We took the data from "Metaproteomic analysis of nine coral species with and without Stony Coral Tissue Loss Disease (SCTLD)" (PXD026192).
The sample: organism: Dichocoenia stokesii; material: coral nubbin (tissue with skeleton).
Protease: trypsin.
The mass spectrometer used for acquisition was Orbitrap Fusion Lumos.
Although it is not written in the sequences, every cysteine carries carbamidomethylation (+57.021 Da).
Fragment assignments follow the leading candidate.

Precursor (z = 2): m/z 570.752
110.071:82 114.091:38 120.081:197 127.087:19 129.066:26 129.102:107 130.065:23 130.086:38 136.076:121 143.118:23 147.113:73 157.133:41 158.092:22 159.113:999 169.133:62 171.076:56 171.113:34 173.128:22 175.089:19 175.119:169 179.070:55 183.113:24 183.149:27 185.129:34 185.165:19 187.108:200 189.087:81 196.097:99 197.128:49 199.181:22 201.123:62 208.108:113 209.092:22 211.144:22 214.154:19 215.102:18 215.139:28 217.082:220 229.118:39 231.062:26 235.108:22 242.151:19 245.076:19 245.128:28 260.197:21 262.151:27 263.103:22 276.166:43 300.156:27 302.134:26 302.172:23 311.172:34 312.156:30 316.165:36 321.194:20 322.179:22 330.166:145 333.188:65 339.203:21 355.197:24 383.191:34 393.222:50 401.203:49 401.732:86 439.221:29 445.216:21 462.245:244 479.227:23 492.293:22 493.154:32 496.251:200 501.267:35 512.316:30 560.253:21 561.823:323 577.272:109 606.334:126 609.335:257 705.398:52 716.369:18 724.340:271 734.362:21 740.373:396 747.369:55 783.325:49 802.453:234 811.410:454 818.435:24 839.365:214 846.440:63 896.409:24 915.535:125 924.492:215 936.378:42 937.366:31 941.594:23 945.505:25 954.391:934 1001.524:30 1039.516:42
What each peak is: {"175.119": "y1", "276.166": "y2", "462.245": "y3", "577.272": "y4", "724.340": "y5", "839.365": "y6", "954.391": "y7", "187.108": "b2", "302.134": "b3", "158.092": "y1-NH3", "445.216": "y3-NH3", "936.378": "y7-H2O", "937.366": "y7-NH3", "159.113": "a2", "493.154": "internal DDFD", "120.081": "imm(F)"}
Proposed peptide: SVDDFDWTR
ID confidence: near certain, 99%
PTMs: none
Molecular formula: C50H69N13O18
Calculated monoisotopic mass: 1139.4884 Da
Intensity explained: 39%
Bonds covered: 7 of 8
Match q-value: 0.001
Observed mass: 1139.489 Da
Probable co-eluting peptide: TDLAMLYASR, 2+, precursor 570.79. Ions: b2 217.082, y2 262.151, b3 330.166, y3 333.188, b4 401.203, y4 496.251, y5 609.335, y6 740.373, y7 811.410, y8 924.492, y9 1039.516